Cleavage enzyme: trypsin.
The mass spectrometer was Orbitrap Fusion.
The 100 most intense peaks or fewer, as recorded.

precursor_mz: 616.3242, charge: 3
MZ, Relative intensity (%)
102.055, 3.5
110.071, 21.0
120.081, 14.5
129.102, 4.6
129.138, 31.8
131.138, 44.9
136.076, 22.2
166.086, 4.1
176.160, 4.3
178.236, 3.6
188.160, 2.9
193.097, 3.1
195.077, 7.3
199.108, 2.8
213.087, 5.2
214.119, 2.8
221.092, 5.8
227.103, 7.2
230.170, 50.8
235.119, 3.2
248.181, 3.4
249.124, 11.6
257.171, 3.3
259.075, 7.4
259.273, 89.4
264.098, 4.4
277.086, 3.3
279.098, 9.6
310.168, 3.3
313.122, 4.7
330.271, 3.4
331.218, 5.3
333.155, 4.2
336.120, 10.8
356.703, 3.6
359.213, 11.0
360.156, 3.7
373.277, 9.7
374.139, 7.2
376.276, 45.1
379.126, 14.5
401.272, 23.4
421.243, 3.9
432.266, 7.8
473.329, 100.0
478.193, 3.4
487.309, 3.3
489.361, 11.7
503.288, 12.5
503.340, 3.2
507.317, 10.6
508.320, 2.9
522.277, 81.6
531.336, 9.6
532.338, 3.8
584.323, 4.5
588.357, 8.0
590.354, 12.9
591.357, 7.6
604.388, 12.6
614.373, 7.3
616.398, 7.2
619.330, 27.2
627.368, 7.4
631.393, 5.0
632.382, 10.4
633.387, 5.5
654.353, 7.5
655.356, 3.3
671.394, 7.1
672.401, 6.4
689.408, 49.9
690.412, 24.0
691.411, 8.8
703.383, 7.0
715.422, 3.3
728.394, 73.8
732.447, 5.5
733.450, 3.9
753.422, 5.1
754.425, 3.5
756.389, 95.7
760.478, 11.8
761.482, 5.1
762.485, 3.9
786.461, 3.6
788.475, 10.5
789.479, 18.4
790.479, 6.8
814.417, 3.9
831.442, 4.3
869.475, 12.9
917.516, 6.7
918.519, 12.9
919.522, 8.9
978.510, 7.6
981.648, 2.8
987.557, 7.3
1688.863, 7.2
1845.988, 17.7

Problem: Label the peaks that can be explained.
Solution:
376.276  y1 +K(+229.16)
473.329  y2 +P
588.357  y3 +D
703.383  y4 +D
831.442  y5 +Q
978.510  y6 +F
359.213  b1 +(+229.16)-E
522.277  b2 +Y
619.330  b3 +P
756.389  b4 +H
869.475  b5 +L
814.417  y5-NH3
654.353  y9-H2O²⁺
331.218  a1
728.394  a4
102.055  imm(E)
110.071  imm(H)
120.081  imm(F)
136.076  imm(Y)
230.170  intact tag
129.138  reporter
131.138  reporter

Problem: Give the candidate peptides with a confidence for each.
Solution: (+229.16)-EYPHLFQDDPK(+229.16)
Chance of being right: 0.90
Lower-ranked matches: none in contention

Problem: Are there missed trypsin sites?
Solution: Missed sites: 0.